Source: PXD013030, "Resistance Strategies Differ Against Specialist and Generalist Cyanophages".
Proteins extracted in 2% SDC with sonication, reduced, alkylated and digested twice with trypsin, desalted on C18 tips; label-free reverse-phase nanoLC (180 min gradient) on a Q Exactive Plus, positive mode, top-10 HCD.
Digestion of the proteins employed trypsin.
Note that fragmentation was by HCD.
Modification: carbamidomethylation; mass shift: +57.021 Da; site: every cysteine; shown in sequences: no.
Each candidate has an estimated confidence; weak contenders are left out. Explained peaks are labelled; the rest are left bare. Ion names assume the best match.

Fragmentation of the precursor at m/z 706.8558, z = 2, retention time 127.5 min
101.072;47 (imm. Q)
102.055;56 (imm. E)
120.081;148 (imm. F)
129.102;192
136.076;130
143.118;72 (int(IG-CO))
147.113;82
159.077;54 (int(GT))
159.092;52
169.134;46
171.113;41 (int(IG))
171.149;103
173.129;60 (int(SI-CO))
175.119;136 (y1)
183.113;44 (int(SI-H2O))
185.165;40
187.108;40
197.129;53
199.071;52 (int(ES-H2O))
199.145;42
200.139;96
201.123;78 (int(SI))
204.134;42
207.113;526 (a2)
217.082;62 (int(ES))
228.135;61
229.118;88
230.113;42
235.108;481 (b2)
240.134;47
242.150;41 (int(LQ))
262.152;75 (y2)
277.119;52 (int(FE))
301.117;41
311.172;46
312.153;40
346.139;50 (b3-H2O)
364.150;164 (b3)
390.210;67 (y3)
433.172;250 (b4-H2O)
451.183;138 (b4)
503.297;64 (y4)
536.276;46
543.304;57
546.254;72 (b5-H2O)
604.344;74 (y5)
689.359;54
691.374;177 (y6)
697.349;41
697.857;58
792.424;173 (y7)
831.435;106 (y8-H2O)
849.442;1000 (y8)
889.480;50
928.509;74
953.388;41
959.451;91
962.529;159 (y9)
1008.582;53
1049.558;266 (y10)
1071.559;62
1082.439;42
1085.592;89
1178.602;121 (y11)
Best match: SFESIGTSTLQSR [99%]
PTMs: none
Chemical formula: C59H97N17O23
Mass error: +1.9 ppm
Intensity explained: 71%
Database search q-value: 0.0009
Precursor neutral mass: 1411.697 Da